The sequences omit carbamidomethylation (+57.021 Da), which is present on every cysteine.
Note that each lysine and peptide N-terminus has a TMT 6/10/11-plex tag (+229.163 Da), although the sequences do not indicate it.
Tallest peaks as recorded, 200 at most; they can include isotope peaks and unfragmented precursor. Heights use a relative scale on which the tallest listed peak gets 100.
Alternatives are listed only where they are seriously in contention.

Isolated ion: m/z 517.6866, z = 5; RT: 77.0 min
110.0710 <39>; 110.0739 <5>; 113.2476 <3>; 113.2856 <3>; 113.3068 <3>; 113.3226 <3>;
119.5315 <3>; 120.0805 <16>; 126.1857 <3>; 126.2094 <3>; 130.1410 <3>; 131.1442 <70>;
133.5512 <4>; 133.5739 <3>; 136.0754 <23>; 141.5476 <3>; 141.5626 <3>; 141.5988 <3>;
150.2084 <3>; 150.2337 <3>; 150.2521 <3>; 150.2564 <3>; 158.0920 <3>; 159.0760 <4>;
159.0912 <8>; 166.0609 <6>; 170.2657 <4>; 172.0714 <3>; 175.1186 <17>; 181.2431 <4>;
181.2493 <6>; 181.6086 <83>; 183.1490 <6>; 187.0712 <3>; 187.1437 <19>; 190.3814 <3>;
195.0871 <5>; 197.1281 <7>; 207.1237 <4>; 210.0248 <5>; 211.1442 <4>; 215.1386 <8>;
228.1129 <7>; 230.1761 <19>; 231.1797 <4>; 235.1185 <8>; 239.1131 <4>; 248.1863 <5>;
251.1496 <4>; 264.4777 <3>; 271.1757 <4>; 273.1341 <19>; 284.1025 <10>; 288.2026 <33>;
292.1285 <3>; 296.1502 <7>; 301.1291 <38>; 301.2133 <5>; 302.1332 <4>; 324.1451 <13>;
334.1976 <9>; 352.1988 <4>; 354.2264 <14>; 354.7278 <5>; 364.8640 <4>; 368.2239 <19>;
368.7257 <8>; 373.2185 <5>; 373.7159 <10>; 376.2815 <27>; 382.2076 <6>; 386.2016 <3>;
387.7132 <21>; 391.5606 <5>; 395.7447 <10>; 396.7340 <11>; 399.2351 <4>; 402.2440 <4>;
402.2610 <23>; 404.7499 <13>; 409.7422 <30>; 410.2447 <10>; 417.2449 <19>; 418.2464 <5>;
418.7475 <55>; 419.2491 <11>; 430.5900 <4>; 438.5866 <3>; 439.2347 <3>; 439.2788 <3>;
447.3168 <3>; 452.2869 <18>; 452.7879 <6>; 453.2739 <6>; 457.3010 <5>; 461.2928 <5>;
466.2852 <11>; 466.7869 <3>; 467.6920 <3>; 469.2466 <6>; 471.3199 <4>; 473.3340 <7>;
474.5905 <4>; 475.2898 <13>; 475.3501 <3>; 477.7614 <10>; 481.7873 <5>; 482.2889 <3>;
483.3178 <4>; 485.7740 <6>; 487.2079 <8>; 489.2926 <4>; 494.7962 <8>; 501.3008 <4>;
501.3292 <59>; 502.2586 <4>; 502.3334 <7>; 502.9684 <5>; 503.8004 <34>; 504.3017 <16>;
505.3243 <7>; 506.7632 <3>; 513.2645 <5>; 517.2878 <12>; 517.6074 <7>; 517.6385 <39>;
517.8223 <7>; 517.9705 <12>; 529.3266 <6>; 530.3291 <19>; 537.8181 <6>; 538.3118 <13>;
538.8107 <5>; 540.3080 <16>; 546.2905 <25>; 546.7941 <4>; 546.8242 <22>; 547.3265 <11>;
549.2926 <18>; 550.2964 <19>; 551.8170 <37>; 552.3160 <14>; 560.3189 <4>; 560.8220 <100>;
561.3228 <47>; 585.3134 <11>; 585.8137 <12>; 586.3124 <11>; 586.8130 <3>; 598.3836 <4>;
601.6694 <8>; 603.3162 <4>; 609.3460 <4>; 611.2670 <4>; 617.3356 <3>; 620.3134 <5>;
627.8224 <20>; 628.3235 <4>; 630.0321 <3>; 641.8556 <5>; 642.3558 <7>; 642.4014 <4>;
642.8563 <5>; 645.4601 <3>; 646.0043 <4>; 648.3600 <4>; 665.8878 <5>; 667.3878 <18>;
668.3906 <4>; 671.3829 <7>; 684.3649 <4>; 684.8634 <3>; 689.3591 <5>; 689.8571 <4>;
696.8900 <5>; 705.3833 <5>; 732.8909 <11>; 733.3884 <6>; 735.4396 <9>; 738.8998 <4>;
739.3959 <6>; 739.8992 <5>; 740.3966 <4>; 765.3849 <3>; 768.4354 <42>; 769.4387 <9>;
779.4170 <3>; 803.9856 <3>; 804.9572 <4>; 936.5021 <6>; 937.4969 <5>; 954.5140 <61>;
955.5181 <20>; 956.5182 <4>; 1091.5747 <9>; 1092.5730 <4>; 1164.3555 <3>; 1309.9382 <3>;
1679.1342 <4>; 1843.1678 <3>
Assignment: ATVPHTIGNPLYHWTHLELR
ID confidence: 99%
Not ruled out: none in contention
Molecular formula: C117[13C]4H183N32[15N]O30 | Calculated mass: 2583.3913 Da | Precursor error: +2.0 ppm | Matched intensity: 59% | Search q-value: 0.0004 | Protein's organism: Escherichia coli | Neutral mass: 2583.397 Da
Peak assignments:
* 110.0710 = imm H
* 130.1410 = reporter ion
* 131.1442 = reporter ion
* 136.0754 = imm Y
* 158.0920 = y1-17
* 159.0912 = imm W
* 172.0714 = GN internal
* 175.1186 = y1
* 183.1490 = PL-28 internal
* 187.1437 = TI-28 internal
* 197.1281 = VP internal
* 207.1237 = PH-28 internal
* 211.1442 = PL internal
* 215.1386 = TI internal
* 235.1185 = PH internal
* 239.1131 = HT internal
* 251.1496 = HL internal
* 271.1757 = y2-17
* 273.1341 = YH-28 internal
* 288.2026 = y2
* 296.1502 = HW-28 internal
* 301.1291 = YH internal
* 302.1332 = YH internal iso1
* 324.1451 = HW internal
* 334.1976 = y5^2+
* 352.1988 = HTI internal
* 368.2239 = b5^2+
* 368.7257 = b5^2+ iso1
* 382.2076 = IGNP internal
* 386.2016 = TIGN internal
* 399.2351 = y3-18
* 409.7422 = b6-18^2+
* 410.2447 = b6-18^2+ iso1
* 417.2449 = y3
* 418.2464 = y3 iso1
* 418.7475 = b6^2+
* 419.2491 = b6^2+ iso1
* 466.2852 = b7-18^2+
* 466.7869 = b7-18^2+ iso1
* 469.2466 = y7-17^2+
* 473.3340 = a3
* 475.2898 = b7^2+
* 477.7614 = y7^2+
* 483.3178 = b3-18
* 487.2079 = YHW internal
* 494.7962 = b8-18^2+
* 501.3292 = b3
* 502.3334 = b3 iso1
* 503.8004 = b8^2+
* 504.3017 = b8^2+ iso1
* 530.3291 = y4
* 546.2905 = y8^2+
* 546.7941 = y8^2+ iso1
* 551.8170 = b9-18^2+
* 552.3160 = b9-18^2+ iso1
* 560.8220 = b9^2+
* 561.3228 = b9^2+ iso1
* 598.3836 = b4
* 609.3460 = b10^2+
* 617.3356 = y15^3+
* 620.3134 = PHTIGN internal
* 627.8224 = y9^2+
* 628.3235 = y9^2+ iso1
* 665.8878 = b11^2+
* 667.3878 = y5
* 668.3906 = y5 iso1
* 684.3649 = y10^2+
* 684.8634 = y10^2+ iso1
* 732.8909 = y11^2+
* 733.3884 = y11^2+ iso1
* 735.4396 = b5
* 738.8998 = b12-17^2+
* 739.3959 = b12-17^2+ iso1
* 739.8992 = b12-17^2+ iso2
* 740.3966 = b12-17^2+ iso3
* 768.4354 = y6
* 769.4387 = y6 iso1
* 936.5021 = y7-18
* 937.4969 = y7-18 iso1
* 954.5140 = y7
* 955.5181 = y7 iso1
* 956.5182 = y7 iso2
* 1091.5747 = y8
* 1092.5730 = y8 iso1

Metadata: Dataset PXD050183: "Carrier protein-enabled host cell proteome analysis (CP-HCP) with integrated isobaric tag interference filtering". In terms of species, the sample is from Escherichia coli. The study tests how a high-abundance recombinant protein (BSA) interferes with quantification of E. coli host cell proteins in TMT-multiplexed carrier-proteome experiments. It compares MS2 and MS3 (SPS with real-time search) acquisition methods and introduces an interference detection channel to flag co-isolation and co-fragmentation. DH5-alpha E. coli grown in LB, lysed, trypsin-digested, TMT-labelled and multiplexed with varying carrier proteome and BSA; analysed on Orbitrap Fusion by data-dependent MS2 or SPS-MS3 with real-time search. Conditions of this sample: strain: DH5-alpha; material: cell lysate digest; medium: LB broth. Proteolysis was carried out with trypsin. Spectra were recorded on Orbitrap Fusion using HCD fragmentation.